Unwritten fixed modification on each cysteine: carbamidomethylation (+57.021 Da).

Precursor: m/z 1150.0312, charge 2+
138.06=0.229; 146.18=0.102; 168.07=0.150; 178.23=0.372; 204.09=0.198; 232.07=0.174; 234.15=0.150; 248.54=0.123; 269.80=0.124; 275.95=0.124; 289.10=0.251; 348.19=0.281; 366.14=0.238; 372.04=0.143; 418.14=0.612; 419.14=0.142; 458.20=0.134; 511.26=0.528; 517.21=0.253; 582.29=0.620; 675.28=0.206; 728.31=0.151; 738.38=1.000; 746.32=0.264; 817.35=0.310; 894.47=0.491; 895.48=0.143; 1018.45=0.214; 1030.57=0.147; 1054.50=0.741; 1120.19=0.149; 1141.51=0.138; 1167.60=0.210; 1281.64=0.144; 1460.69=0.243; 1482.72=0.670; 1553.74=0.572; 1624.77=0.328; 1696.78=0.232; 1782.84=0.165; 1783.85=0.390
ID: CAGEVSAAASNNICGVGVAYNSK (confident, 99%)
Mass error: +4.8 ppm | Bond coverage: 16 of 22 | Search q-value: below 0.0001 | Protein's organism: Mus musculus
Fragment ions:
234.15  y2
348.19  y3
511.26  y4
582.29  y5
738.38  y7
894.47  y9
1054.50  y10
1167.60  y11
1281.64  y12
1482.72  y14
1553.74  y15
1624.77  y16
1782.84  y18
232.07  b2
289.10  b3
418.14  b4
517.21  b5
675.28  b7
746.32  b8
817.35  b9
728.31  b8-H2O
1141.51  precursor-NH3^2+

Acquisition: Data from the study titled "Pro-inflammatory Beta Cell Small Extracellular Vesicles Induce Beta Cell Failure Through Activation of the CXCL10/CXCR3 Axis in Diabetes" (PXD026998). The origin of the sample is Mus musculus. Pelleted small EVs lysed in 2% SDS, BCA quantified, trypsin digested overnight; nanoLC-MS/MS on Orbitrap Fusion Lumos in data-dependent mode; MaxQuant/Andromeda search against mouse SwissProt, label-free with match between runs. Digestion: trypsin. How were the spectra acquired? On Orbitrap Fusion Lumos, using HCD.